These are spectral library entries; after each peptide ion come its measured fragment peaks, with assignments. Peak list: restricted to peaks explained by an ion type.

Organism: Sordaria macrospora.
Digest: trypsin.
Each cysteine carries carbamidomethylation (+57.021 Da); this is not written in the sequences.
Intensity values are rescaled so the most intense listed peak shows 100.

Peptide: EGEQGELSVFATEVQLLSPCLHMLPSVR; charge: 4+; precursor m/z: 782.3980
Masse 228.134, Int. 15 "int. VQ"
Masse 231.097, Int. 8 "int. TE"
Masse 242.148, Int. 3 "int. QL"
Masse 258.091, Int. 7 "int. PC"
Masse 297.120, Int. 3 "int. GEQ-H2O"
Masse 298.103, Int. 8 "b(3)-H2O"
Masse 315.131, Int. 7 "int. GEQ"
Masse 330.164, Int. 2 "int. ELS"
Masse 341.219, Int. 7 "int. VQL"
Masse 355.235, Int. 2 "int. QLL"
Masse 371.175, Int. 2 "int. PCL"
Masse 426.162, Int. 5 "b(4)-H2O"
Masse 444.170, Int. 3 "b(4)"
Masse 458.273, Int. 35 "y(4)"
Masse 483.182, Int. 3 "b(5)-H2O"
Masse 508.234, Int. 2 "int. PCLH"
Masse 548.271, Int. 3 "y(9)-NH3 2+"
Masse 571.360, Int. 16 "y(5)"
Masse 612.230, Int. 9 "b(6)-H2O"
Masse 630.237, Int. 6 "b(6)"
Masse 702.397, Int. 27 "y(6)"
Masse 725.313, Int. 6 "b(7)-H2O"
Masse 726.298, Int. 2 "b(7)-NH3"
Masse 743.320, Int. 7 "b(7)"
Masse 752.361, Int. 3 "int. PCLHML"
Masse 812.340, Int. 8 "b(8)-H2O"
Masse 830.348, Int. 3 "b(8)"
Masse 839.458, Int. 32 "y(7)"
Masse 911.413, Int. 17 "b(9)-H2O"
Masse 912.400, Int. 3 "b(9)-NH3"
Masse 929.422, Int. 22 "b(9)"
Masse 1058.474, Int. 2 "b(10)-H2O"
Masse 1076.482, Int. 8 "b(10)"
Masse 1112.559, Int. 3 "y(9)"
Masse 1147.527, Int. 6 "b(11)"
Masse 1209.621, Int. 100 "y(10)"
Masse 1296.656, Int. 61 "y(11)"
Masse 1359.599, Int. 4 "b(13)-H2O"
Masse 1409.742, Int. 24 "y(12)"
Masse 1522.827, Int. 13 "y(13)"
Masse 1633.854, Int. 16 "y(14)-NH3"
Certainty: almost certain, 98%

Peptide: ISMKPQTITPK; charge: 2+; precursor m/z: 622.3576
Masse 86.095, Int. 19 "imm(L/I)"
Masse 101.108, Int. 1 "imm(K)"
Masse 104.053, Int. 16 "imm(M)"
Masse 129.102, Int. 76 "y(1)-H2O"
Masse 130.086, Int. 2 "y(1)-NH3"
Masse 147.113, Int. 8 "y(1)"
Masse 173.129, Int. 7 "a(2)"
Masse 191.084, Int. 1 "int. SM-CO"
Masse 201.123, Int. 12 "b(2)"
Masse 219.082, Int. 1 "int. SM"
Masse 226.118, Int. 6 "int. PQ"
Masse 226.155, Int. 10 "y(2)-H2O"
Masse 244.166, Int. 49 "y(2)"
Masse 260.142, Int. 17 "int. MK"
Masse 309.156, Int. 3 "int. PQT-H2O"
Masse 314.153, Int. 5 "b(3)-H2O"
Masse 327.166, Int. 4 "int. PQT"
Masse 345.213, Int. 12 "y(3)"
Masse 347.174, Int. 4 "int. SMK"
Masse 392.733, Int. 3 "y(7) 2+"
Masse 440.249, Int. 5 "int. PQTI"
Masse 456.780, Int. 8 "y(8) 2+"
Masse 458.300, Int. 1 "y(4)"
Masse 460.259, Int. 2 "b(4)"
Masse 522.300, Int. 3 "y(9) 2+"
Masse 541.298, Int. 9 "int. PQTIT"
Masse 556.813, Int. 1 "y(10)-H2O 2+"
Masse 559.349, Int. 3 "y(5)"
Masse 565.816, Int. 16 "y(10) 2+"
Masse 613.355, Int. 7 "prec-H2O 2+"
Masse 669.392, Int. 4 "y(6)-H2O"
Masse 685.374, Int. 1 "b(6)"
Masse 687.409, Int. 2 "y(6)"
Masse 766.445, Int. 8 "y(7)-H2O"
Masse 768.414, Int. 3 "b(7)-H2O"
Masse 784.456, Int. 100 "y(7)"
Masse 786.412, Int. 6 "b(7)"
Masse 899.505, Int. 5 "b(8)"
Masse 912.543, Int. 12 "y(8)"
Masse 982.542, Int. 6 "b(9)-H2O"
Masse 1000.550, Int. 12 "b(9)"
Masse 1043.596, Int. 9 "y(9)"
Masse 1130.631, Int. 6 "y(10)"
Certainty: almost certain, 99%

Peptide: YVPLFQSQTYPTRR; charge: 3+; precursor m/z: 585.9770
Masse 136.076, Int. 57 "imm(Y)"
Masse 175.119, Int. 16 "y(1)"
Masse 183.149, Int. 39 "int. PL-CO"
Masse 211.144, Int. 19 "int. PL"
Masse 235.144, Int. 68 "a(2)"
Masse 263.139, Int. 11 "b(2)"
Masse 276.134, Int. 3 "int. FQ"
Masse 358.213, Int. 4 "int. PLF"
Masse 486.269, Int. 2 "int. PLFQ"
Masse 498.599, Int. 6 "y(12) 3+"
Masse 512.292, Int. 6 "y(4)-NH3"
Masse 529.316, Int. 3 "y(4)"
Masse 568.796, Int. 9 "y(9) 2+"
Masse 642.327, Int. 63 "y(10) 2+"
Masse 675.361, Int. 2 "y(5)-NH3"
Masse 692.387, Int. 1 "y(5)"
Masse 698.869, Int. 34 "y(11) 2+"
Masse 738.394, Int. 2 "y(12)-H2O 2+"
Masse 738.884, Int. 2 "y(12)-NH3 2+"
Masse 747.398, Int. 100 "y(12) 2+"
Masse 776.404, Int. 2 "y(6)-NH3"
Masse 991.484, Int. 8 "y(8)-NH3"
Masse 1008.519, Int. 9 "y(8)"
Masse 1119.561, Int. 2 "y(9)-NH3"
Certainty: almost certain, 99%

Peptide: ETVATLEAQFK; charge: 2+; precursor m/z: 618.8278
Masse 86.097, Int. 12 "imm(L/I)"
Masse 102.055, Int. 9 "a(1)"
Masse 120.081, Int. 28 "imm(F)"
Masse 129.102, Int. 31 "y(1)-H2O"
Masse 130.086, Int. 8 "y(1)-NH3"
Masse 147.112, Int. 12 "y(1)"
Masse 171.113, Int. 6 "int. VA"
Masse 173.092, Int. 13 "int. AT"
Masse 173.128, Int. 7 "int. TV-CO"
Masse 187.143, Int. 6 "int. TL-CO"
Masse 201.123, Int. 5 "int. TV"
Masse 203.102, Int. 19 "a(2)"
Masse 213.086, Int. 53 "b(2)-H2O"
Masse 215.138, Int. 8 "int. TL"
Masse 231.097, Int. 23 "b(2)"
Masse 254.149, Int. 5 "int. TVA-H2O"
Masse 272.159, Int. 5 "int. TVA"
Masse 294.181, Int. 18 "y(2)"
Masse 312.154, Int. 52 "b(3)-H2O"
Masse 330.165, Int. 9 "b(3)"
Masse 383.192, Int. 17 "b(4)-H2O"
Masse 405.212, Int. 12 "y(3)-NH3"
Masse 422.236, Int. 12 "y(3)"
Masse 445.243, Int. 9 "y(8)-H2O 2+"
Masse 484.239, Int. 13 "b(5)-H2O"
Masse 493.275, Int. 39 "y(4)"
Masse 604.303, Int. 5 "y(5)-H2O"
Masse 622.319, Int. 47 "y(5)"
Masse 735.403, Int. 59 "y(6)"
Masse 836.449, Int. 90 "y(7)"
Masse 889.472, Int. 11 "y(8)-H2O"
Masse 907.488, Int. 100 "y(8)"
Masse 1006.562, Int. 22 "y(9)"
Certainty: almost certain, 99%

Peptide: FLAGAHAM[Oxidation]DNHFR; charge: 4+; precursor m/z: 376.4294
Masse 120.081, Int. 100 "imm(F)"
Masse 129.066, Int. 4 "int. AG"
Masse 157.133, Int. 7 "int. LA-CO"
Masse 175.119, Int. 6 "y(1)"
Masse 181.108, Int. 4 "int. AH-CO"
Masse 185.129, Int. 3 "int. LA"
Masse 209.103, Int. 8 "int. AH"
Masse 230.127, Int. 4 "y(3) 2+"
Masse 233.165, Int. 25 "a(2)"
Masse 261.161, Int. 2 "b(2)"
Masse 266.125, Int. 6 "int. GAH"
Masse 278.636, Int. 2 "y(4)-NH3 2+"
Masse 287.148, Int. 5 "y(4) 2+"
Masse 322.187, Int. 12 "y(2)"
Masse 337.161, Int. 7 "int. AGAH"
Masse 348.490, Int. 1 "y(8) 3+"
Masse 408.198, Int. 2 "b(8) 2+"
Masse 421.699, Int. 3 "y(7)-CH4SO 2+"
Masse 453.700, Int. 2 "y(7) 2+"
Masse 459.246, Int. 7 "y(3)"
Masse 522.229, Int. 5 "y(8) 2+"
Masse 554.258, Int. 4 "y(10)-CH4SO 2+"
Masse 573.291, Int. 7 "y(4)"
Masse 586.255, Int. 5 "y(10) 2+"
Masse 589.777, Int. 4 "y(11)-CH4SO 2+"
Masse 621.781, Int. 5 "y(11) 2+"
Masse 688.313, Int. 6 "y(5)"
Masse 771.353, Int. 10 "y(6)-CH4SO"
Masse 835.347, Int. 3 "y(6)"
Masse 842.387, Int. 11 "y(7)-CH4SO"
Masse 906.392, Int. 6 "y(7)"
Masse 979.454, Int. 5 "y(8)-CH4SO"
Certainty: almost certain, 99%

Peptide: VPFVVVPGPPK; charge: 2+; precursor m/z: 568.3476
Masse 120.081, Int. 12 "imm(F)"
Masse 129.103, Int. 2 "y(1)-H2O"
Masse 155.082, Int. 2 "int. PG"
Masse 169.133, Int. 21 "a(2)"
Masse 197.129, Int. 20 "b(2)"
Masse 199.144, Int. 2 "int. VV"
Masse 217.133, Int. 32 "int. PF-CO"
Masse 219.149, Int. 8 "int. FV-CO"
Masse 244.166, Int. 4 "y(2)"
Masse 245.128, Int. 38 "int. PF"
Masse 247.144, Int. 5 "int. FV"
Masse 252.134, Int. 1 "int. PGP"
Masse 316.201, Int. 1 "a(3)"
Masse 323.209, Int. 3 "y(3)-H2O"
Masse 341.218, Int. 21 "y(3)"
Masse 344.196, Int. 35 "b(3)"
Masse 346.212, Int. 4 "int. FVV"
Masse 398.242, Int. 6 "y(4)"
Masse 415.270, Int. 9 "a(4)"
Masse 443.265, Int. 20 "b(4)"
Masse 495.293, Int. 100 "y(5)"
Masse 514.340, Int. 2 "a(5)"
Masse 518.812, Int. 25 "y(10) 2+"
Masse 542.336, Int. 9 "b(5)"
Masse 594.361, Int. 23 "y(6)"
Masse 641.406, Int. 4 "b(6)"
Masse 693.429, Int. 43 "y(7)"
Masse 792.498, Int. 55 "y(8)"
Masse 795.471, Int. 2 "b(8)"
Masse 939.566, Int. 40 "y(9)"
Masse 1036.628, Int. 5 "y(10)"
Certainty: almost certain, 99%